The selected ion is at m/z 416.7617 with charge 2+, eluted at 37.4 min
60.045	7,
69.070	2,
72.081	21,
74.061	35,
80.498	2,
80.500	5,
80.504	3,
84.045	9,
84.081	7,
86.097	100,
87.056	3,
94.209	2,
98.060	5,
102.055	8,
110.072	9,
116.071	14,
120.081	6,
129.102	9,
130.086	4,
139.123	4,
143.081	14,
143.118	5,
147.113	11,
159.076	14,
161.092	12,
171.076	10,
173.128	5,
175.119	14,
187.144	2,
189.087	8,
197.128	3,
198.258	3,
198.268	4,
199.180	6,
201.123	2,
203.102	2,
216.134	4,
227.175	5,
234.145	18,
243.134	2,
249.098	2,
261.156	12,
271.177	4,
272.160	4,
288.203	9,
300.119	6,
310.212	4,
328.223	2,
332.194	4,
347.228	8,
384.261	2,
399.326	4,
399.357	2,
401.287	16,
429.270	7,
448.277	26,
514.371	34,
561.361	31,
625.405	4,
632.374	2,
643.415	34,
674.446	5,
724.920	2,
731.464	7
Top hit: TGIITLSK, 0.90
Chemical formula: C37H69N9O12 | Calculated mass: 831.5066 Da | Order not fixed by the main ion series: none
Fragment matches: 60.045 (Imm-S); 74.061 (a1); 84.081 (Imm-K-NH3); 86.097 (Imm-L/I); 129.102 (y1-H2O); 130.086 (y1-NH3); 147.113 (y1); 159.076 (b2); 173.128 (internal LS-CO); 199.180 (internal II-CO); 201.123 (internal LS); 216.134 (y2-H2O); 227.175 (internal II); 234.145 (y2); 272.160 (b3); 310.212 (internal IIT-H2O); 328.223 (internal IIT); 347.228 (y3); 448.277 (y4); 561.361 (y5); 674.446 (y6); 731.464 (y7)

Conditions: Sample origin: Schistosoma mansoni. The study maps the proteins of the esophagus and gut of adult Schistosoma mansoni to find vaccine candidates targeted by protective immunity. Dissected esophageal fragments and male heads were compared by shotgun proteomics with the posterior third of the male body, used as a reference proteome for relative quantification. Recorded for this sample: material: esophageal fragment; time: adult, 45 days after mouse infection. The protease used was trypsin.